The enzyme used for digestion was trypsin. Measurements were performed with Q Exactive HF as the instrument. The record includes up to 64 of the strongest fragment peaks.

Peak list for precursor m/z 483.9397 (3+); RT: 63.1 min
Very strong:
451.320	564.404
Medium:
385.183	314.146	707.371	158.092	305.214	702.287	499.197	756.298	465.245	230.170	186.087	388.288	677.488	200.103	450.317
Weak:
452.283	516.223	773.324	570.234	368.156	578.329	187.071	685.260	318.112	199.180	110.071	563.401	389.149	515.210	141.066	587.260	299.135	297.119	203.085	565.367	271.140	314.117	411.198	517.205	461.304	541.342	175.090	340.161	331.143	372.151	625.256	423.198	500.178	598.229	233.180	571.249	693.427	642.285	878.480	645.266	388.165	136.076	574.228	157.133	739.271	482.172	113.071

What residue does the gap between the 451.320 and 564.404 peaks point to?
The spacing comes out at 113.084. That corresponds to leucine or isoleucine (L/I), residue mass 113.084.

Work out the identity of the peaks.
158.092: a2; 175.090: int. AM-CO; 186.087: b2; 187.071: int. AD; 200.103: int. AQ; 203.085: int. AM; 271.140: int. AQA; 297.119: b3-NH3; 305.214: whole tag; 314.146: b3; 318.112: int. MAD; 331.143: int. QAM; 368.156: b4-NH3; 385.183: b4; 389.149: int. AMAD; 451.320: y1; 499.197: b5-NH3; 516.223: b5; 564.404: y2; 570.234: b6-NH3; 587.260: b6; 677.488: y3; 685.260: b7-NH3; 702.287: b7; 756.298: b8-NH3; 773.324: b8

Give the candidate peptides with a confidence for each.
1. NAQAMADALLK(tmtpro) (almost certain)

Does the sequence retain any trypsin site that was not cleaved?
No site was missed.

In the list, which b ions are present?
b2, b3, b4, b5, b6, b7 and b8.